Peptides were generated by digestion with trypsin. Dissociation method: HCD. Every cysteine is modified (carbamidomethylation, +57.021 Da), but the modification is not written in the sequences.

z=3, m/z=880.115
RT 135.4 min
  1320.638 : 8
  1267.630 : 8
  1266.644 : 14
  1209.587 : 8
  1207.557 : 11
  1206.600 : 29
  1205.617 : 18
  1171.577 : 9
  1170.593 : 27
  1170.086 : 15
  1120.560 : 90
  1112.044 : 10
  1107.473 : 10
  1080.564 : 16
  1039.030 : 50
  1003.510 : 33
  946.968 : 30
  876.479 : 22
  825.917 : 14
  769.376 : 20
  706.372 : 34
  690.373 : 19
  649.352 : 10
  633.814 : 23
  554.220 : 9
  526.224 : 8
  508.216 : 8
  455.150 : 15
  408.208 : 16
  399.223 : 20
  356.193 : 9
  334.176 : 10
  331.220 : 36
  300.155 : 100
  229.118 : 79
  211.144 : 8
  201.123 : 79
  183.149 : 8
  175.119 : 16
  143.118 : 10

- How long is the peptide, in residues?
  It has 23 residues.

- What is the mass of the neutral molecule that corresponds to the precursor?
  Taking the proton mass 1.00728 off the m/z and then multiplying by 3 gives 2637.323 Da.

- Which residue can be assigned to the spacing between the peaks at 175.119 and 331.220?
  Delta = 156.101; match: arginine (R) (residue mass 156.101).

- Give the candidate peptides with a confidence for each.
  DIAVYALNQLGVDQYGLDLMDRR
Assignment confidence: 0.98

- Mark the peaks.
  175.119 -> y1; 331.220 -> y2; 690.373 -> y5; 633.814 -> y10++; 769.376 -> y13++; 825.917 -> y14++; 946.968 -> y16++; 1003.510 -> y17++; 1039.030 -> y18++; 1120.560 -> y19++; 1170.086 -> y20++; 1205.617 -> y21++; 229.118 -> b2; 300.155 -> b3; 399.223 -> b4; 1112.044 -> y19-NH3++; 201.123 -> a2; 334.176 -> AVY internal; 356.193 -> LNQ internal; 1170.593 -> y20++ 13C